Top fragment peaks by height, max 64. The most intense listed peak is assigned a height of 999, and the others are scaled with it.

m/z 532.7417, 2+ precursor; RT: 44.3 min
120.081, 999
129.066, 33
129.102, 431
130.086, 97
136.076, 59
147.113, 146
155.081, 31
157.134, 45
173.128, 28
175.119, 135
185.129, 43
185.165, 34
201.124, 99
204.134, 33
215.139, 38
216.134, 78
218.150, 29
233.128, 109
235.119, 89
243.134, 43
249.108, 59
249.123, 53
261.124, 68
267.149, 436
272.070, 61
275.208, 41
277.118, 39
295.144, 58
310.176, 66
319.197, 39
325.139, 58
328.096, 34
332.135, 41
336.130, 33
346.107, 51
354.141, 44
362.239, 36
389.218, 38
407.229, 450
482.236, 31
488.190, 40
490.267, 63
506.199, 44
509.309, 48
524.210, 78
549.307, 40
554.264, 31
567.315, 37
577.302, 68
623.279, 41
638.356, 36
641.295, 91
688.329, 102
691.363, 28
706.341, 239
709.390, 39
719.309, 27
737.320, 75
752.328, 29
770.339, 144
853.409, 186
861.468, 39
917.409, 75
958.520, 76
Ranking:
  FFESM(ox)PYK (secure, 99%)
Chemical formula: C51H69N9O14S | Precursor error: +0.4 ppm
Ions assigned: {"y1+": 147.11, "y2+": 310.18, "y3+": 407.23, "y4+": 554.26, "y5+": 641.30, "y6+": 770.34, "y7+": 917.41, "b2+": 295.14, "y1-H2O+": 129.10, "y1-NH3+": 130.09, "y3-H2O+": 389.22, "y4-CH4SO+": 490.27, "y5-CH4SO+": 577.30, "y6-CH4SO+": 706.34, "y6-H2O+": 752.33, "y7-CH4SO+": 853.41, "a2+": 267.15, "PY-CO internal": 233.13, "FE-CO internal": 249.12, "PY internal": 261.12, "FE internal": 277.12, "imm F": 120.08, "imm Y": 136.08}

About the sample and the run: Organism: Homo sapiens. Sample conditions: clinical group: histologically normal; time: fetal; material: liver; extract: basic reversed-phase peptide fractionation; method: basic reversed-phase fractionation, LTQ Orbitrap Elite; fraction: 14. Fragmentation was done with HCD.